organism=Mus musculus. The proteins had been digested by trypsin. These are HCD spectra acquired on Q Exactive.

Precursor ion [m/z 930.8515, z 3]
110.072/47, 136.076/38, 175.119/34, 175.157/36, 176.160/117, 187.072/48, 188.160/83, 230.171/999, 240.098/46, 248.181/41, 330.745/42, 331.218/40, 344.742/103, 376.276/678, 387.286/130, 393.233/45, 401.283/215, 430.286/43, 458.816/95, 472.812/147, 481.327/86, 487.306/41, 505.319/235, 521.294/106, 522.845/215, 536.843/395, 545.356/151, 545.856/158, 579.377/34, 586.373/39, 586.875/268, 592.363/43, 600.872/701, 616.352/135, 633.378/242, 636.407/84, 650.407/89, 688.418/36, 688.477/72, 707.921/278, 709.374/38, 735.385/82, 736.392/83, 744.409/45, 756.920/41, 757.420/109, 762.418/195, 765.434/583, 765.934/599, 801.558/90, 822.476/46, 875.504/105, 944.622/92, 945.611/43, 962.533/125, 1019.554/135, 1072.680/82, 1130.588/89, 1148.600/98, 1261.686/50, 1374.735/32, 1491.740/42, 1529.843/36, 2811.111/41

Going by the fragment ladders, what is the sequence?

Converting the precursor at m/z 930.8515 (3+) to neutral mass gives 2789.533 Da.

y-ion ladder, read starting at the C-terminus, from H2O plus a proton (19.018):
y1 376.276: +357.258 = K(+229.16)
y2 505.319: +129.043 = E
y3 633.378: +128.059 = Q
y4 762.418: +129.040 = E
y5 875.504: +113.086 = L/I
y6 962.533: +87.029 = S
y7 1019.554: +57.021 = G
y8 1148.600: +129.046 = E
y9 1261.686: +113.086 = L/I
y11 1491.740: +230.054 = a mass that would fit D + D
From the final y ion to the full peptide (MH+): 1298.80 = a stretch of undetermined residues

b ladder, read from the N-terminal end, beginning with a proton (1.007):
b1 331.218: +330.211 = T with the terminal +229.16
b2 688.477: +357.259 = K(+229.16)
b3 801.558: +113.081 = L/I
b4 944.622: +143.064 = E(+14.02)
b5 1072.680: +128.058 = Q

Between the cleavages of b 1072.680 and y 1491.740, by the precursor mass: 227.13 = a mass that would fit A + R, or L/I + N, or Q + V

Putting the steps together: (+229.16)-TK(+229.16)LE(+14.02)Q{227.13}{230.054}LEGSLEQEK(+229.16). This is not a full sequence. L stands for leucine or isoleucine, which have the same mass.

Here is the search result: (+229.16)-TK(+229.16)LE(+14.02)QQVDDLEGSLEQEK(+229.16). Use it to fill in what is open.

227.13 Da is QV, whose residues add up to 227.127.
230.054 Da is DD, whose residues add up to 230.054.
Calculated mass 2789.527 Da; observed 2789.533 Da.

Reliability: probable
Ions assigned: 187.072 -> int EG, 230.171 -> intact tag, 331.218 -> b1, 344.742 -> b2 2+, 376.276 -> y1, 401.283 -> b3 2+, 472.812 -> b4 2+, 487.306 -> y2-H2O, 505.319 -> y2, 536.843 -> b5 2+, 592.363 -> b6-NH3 2+, 600.872 -> b6 2+, 616.352 -> y3-NH3, 633.378 -> y3, 650.407 -> b7 2+, 688.477 -> b2, 707.921 -> b8 2+, 744.409 -> y4-H2O, 756.920 -> b9-NH3 2+, 762.418 -> y4, 765.434 -> b9 2+, 765.934 -> b9 2+ 13C, 801.558 -> b3, 875.504 -> y5, 944.622 -> b4, 962.533 -> y6, 1019.554 -> y7, 1072.680 -> b5, 1130.588 -> y8-H2O, 1148.600 -> y8, 1261.686 -> y9, 1491.740 -> y11